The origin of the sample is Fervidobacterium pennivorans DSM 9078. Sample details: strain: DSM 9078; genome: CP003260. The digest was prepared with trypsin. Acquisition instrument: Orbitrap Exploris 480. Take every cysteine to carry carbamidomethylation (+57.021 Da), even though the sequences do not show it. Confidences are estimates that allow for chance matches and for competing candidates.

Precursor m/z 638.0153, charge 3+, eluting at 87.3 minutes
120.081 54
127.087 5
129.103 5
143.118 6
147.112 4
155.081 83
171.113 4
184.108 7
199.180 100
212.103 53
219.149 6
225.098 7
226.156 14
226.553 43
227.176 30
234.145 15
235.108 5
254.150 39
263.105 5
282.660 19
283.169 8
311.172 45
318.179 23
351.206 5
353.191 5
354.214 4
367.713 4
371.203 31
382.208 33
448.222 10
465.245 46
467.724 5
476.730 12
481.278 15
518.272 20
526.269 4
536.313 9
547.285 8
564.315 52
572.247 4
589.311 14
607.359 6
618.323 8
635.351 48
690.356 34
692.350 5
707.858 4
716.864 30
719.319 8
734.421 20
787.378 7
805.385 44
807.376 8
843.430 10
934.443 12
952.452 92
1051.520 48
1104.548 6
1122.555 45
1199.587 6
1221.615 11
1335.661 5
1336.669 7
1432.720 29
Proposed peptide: LLPGVPNVAVFDTAFHSK (confidence 99%)
Modifications: none; Chemical formula: C90H138N22O24; Calculated mass: 1911.0254 Da; Error: -0.7 ppm; Intensity explained: 82%; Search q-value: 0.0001; Stretches of unproven order: P3-V5
Explained peaks: F immonium = 120.081 | int PG-CO = 127.087 | y1-H2O = 129.103 | int VA-CO = 143.118 | y1 = 147.112 | int PG = 155.081 | int VA = 171.113 | int PN-CO = 184.108 | a2 = 199.180 | int PN = 212.103 | int HS = 225.098 | b2 = 227.176 | y2 = 234.145 | int FD-CO = 235.108 | int PGV = 254.150 | int FD = 263.105 | int VPN = 311.172 | int AVF = 318.179 | y3-H2O = 353.191 | y3 = 371.203 | int PNVA = 382.208 | int PGVPN = 465.245 | y8-H2O^2+ = 467.724 | y8^2+ = 476.730 | int PNVAV = 481.278 | y4 = 518.272 | y9^2+ = 526.269 | int PGVPNV = 564.315 | y5 = 589.311 | y6 = 690.356 | y13-H2O^2+ = 707.858 | y13^2+ = 716.864 | y7-H2O = 787.378 | y7 = 805.385 | y16^2+ = 843.430 | y8-H2O = 934.443 | y8 = 952.452 | y9 = 1051.520 | y10-H2O = 1104.548 | y10 = 1122.555 | y11 = 1221.615 | y12 = 1335.661 | y12 M+1 = 1336.669 | y13 = 1432.720